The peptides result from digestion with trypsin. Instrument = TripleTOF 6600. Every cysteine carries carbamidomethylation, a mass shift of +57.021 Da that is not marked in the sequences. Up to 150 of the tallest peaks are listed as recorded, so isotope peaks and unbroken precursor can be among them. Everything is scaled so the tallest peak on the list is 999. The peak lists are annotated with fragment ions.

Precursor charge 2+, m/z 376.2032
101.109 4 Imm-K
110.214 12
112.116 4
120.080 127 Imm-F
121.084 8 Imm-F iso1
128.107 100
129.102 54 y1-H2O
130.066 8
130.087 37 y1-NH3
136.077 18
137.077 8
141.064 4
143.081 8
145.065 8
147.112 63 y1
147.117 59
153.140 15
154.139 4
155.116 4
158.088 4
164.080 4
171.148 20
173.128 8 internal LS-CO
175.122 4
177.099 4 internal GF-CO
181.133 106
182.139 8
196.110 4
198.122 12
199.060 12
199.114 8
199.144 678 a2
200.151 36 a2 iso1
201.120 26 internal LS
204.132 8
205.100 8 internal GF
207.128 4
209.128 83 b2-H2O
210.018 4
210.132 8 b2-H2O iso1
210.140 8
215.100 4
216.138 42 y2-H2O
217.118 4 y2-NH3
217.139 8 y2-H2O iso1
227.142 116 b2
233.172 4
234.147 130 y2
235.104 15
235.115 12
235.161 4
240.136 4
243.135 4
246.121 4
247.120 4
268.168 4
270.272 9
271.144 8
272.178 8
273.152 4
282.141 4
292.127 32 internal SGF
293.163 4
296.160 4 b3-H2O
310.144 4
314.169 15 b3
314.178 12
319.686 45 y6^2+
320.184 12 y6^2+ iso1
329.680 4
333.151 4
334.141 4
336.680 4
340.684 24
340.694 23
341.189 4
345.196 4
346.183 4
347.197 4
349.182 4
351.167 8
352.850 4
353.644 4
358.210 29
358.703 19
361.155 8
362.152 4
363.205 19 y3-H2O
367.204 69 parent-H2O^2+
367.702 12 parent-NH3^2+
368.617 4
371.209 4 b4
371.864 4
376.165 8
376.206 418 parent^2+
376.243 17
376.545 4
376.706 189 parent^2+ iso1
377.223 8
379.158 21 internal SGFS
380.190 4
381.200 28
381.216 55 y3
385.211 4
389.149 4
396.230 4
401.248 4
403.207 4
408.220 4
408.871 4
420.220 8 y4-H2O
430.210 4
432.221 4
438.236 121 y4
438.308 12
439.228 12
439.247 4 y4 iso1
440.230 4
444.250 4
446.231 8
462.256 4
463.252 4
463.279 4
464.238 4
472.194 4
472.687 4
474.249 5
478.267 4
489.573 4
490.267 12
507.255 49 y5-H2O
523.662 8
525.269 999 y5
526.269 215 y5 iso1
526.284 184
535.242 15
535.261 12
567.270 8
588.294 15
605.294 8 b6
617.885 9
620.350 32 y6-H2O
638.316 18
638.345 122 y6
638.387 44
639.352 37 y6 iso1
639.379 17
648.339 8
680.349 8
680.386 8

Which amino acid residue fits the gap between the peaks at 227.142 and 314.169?
The residue matching the gap of 87.027 is serine (S), residue mass 87.032.

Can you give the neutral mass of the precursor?
750.392 Da [(m/z − 1.00728) × 2].

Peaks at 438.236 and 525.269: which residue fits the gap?
The two peaks differ by 87.033; this matches serine (S), residue mass 87.032.

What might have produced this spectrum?
  (ac)-ALSGFSK, probability 0.85
  something else, probability 0.15

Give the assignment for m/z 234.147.
m/z 234.147 is assigned as y2, that is, the last 2 residues (SK), charge 1+.

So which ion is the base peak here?
The ion observed at m/z 525.269 is y5. It represents the last 5 residues (SGFSK), charge 1+.

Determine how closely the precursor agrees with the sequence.
That is an error of +0.9 ppm, since the calculated m/z is 376.2029.

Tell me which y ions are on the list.
y1, y2, y3, y4, y5 and y6.